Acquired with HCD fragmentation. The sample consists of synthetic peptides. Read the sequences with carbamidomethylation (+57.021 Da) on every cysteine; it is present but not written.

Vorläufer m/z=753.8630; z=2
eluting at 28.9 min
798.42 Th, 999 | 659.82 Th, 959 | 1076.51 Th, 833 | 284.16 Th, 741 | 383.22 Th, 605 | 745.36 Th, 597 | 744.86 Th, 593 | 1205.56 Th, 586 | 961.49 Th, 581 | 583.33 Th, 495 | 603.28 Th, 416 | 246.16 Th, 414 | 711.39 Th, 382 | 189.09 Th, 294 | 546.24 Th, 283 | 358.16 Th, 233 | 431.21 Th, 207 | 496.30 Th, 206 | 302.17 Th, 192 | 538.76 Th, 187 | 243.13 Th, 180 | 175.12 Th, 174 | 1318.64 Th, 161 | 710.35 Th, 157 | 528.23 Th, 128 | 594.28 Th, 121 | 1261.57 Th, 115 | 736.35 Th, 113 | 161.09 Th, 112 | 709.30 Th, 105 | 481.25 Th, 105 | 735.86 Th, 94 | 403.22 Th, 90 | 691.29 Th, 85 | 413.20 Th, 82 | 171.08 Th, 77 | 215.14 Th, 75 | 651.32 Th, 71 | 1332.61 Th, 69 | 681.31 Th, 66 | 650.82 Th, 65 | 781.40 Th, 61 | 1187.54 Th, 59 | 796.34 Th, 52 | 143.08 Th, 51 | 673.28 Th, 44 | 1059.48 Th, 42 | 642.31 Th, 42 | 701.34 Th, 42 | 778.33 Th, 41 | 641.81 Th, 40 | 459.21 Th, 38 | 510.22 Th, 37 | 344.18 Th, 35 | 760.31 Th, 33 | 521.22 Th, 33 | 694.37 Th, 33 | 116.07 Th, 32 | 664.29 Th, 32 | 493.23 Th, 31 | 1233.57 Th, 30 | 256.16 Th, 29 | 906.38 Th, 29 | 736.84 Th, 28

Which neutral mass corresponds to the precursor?
1505.711 Da, which is the difference m/z − 1.00728 multiplied by 2.

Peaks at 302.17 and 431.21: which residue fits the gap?
Observed 129.04, residue mass 129.04, matched to glutamate (E).

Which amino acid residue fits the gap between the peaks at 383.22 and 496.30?
The separation is 113.08, consistent with leucine or isoleucine (L/I) at residue mass 113.08.

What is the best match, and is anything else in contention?
1. STLEDYSQSLHAR 99%

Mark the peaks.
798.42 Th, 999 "y7" | 659.82 Th, 959 "y11^2+" | 1076.51 Th, 833 "y9" | 284.16 Th, 741 "b3-H2O" | 383.22 Th, 605 "y3" | 745.36 Th, 597 "precursor-NH3^2+" | 744.86 Th, 593 "precursor-H2O^2+" | 1205.56 Th, 586 "y10" | 961.49 Th, 581 "y8" | 583.33 Th, 495 "y5" | 603.28 Th, 416 "y10^2+" | 246.16 Th, 414 "y2" | 711.39 Th, 382 "y6" | 189.09 Th, 294 "b2" | 546.24 Th, 283 "b5" | 358.16 Th, 233 "LED internal" | 431.21 Th, 207 "b4" | 496.30 Th, 206 "y4" | 302.17 Th, 192 "b3" | 538.76 Th, 187 "y9^2+" | 243.13 Th, 180 "LE internal" | 175.12 Th, 174 "y1" | 1318.64 Th, 161 "y11" | 710.35 Th, 157 "y12^2+" | 528.23 Th, 128 "b5-H2O" | 594.28 Th, 121 "y10-H2O^2+" | 1261.57 Th, 115 "b11" | 736.35 Th, 113 "?" | 161.09 Th, 112 "a2" | 709.30 Th, 105 "b6" | 481.25 Th, 105 "y8^2+" | 735.86 Th, 94 "?" | 403.22 Th, 90 "a4" | 691.29 Th, 85 "b6-H2O" | 413.20 Th, 82 "b4-H2O" | 171.08 Th, 77 "b2-H2O" | 215.14 Th, 75 "TL internal" | 651.32 Th, 71 "y11-NH3^2+" | 1332.61 Th, 69 "b12" | 681.31 Th, 66 "a6" | 650.82 Th, 65 "y11-H2O^2+" | 781.40 Th, 61 "y7-NH3" | 1187.54 Th, 59 "y10-H2O" | 796.34 Th, 52 "b7" | 143.08 Th, 51 "?" | 673.28 Th, 44 "?" | 1059.48 Th, 42 "y9-NH3" | 642.31 Th, 42 "?" | 701.34 Th, 42 "y12-H2O^2+" | 778.33 Th, 41 "b7-H2O" | 641.81 Th, 40 "?" | 459.21 Th, 38 "TLED internal" | 510.22 Th, 37 "?" | 344.18 Th, 35 "TLE internal" | 760.31 Th, 33 "?" | 521.22 Th, 33 "LEDY internal" | 694.37 Th, 33 "?" | 116.07 Th, 32 "?" | 664.29 Th, 32 "?" | 493.23 Th, 31 "?" | 1233.57 Th, 30 "a11" | 256.16 Th, 29 "?" | 906.38 Th, 29 "b8-H2O" | 736.84 Th, 28 "?"